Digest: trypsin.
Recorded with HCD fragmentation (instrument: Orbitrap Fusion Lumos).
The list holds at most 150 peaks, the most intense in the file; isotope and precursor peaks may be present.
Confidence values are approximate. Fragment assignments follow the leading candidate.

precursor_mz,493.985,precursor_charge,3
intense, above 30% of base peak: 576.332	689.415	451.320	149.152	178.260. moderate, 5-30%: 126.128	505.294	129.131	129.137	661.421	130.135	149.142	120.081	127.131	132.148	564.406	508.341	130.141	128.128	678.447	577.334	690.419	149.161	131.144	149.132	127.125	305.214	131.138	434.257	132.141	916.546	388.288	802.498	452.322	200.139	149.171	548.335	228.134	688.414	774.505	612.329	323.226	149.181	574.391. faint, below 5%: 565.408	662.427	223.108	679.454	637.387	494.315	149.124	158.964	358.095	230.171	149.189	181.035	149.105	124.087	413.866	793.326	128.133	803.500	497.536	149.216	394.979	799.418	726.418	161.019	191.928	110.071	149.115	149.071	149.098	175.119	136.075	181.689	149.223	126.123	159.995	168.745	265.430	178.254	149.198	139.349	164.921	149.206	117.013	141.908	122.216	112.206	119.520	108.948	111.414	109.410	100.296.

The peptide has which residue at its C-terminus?
That is lysine (K).

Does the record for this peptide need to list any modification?
Yes: a TMTpro tag on the N-terminus and a TMTpro tag on K8.

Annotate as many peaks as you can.
451.32 (y1), 564.41 (y2), 678.45 (y3), 434.26 (b1), 505.29 (b2), 576.33 (b3), 689.42 (b4), 802.50 (b5), 916.55 (b6), 661.42 (y3-NH3), 774.51 (y4-NH3), 548.34 (a3), 200.14 (int(LN-CO)), 228.13 (int(LN)), 305.21 (intact tag), 126.12 (reporter ion), 126.13 (reporter ion), 127.13 (reporter ion), 127.13 (reporter ion), 128.13 (reporter ion), 128.13 (reporter ion), 129.13 (reporter ion), 129.14 (reporter ion), 130.14 (reporter ion), 130.14 (reporter ion), 131.14 (reporter ion), 131.14 (reporter ion), 132.14 (reporter ion), 132.15 (reporter ion), 452.32 (y1 iso1), 565.41 (y2 iso1), 577.33 (b3 iso1), 662.43 (y3-NH3 iso1), 679.45 (y3 iso1), 690.42 (b4 iso1), 803.50 (b5 iso1)

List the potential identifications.
[TMTpro]-EAALLNLK[TMTpro] 99%

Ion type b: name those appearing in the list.
b1, b2, b3, b4, b5 and b6.

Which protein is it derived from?
Large ribosomal subunit protein mL44 (Mrpl44, Q9CY73), residues 113 to 120.

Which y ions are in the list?
y1, y2 and y3.

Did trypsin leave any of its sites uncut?
It has none.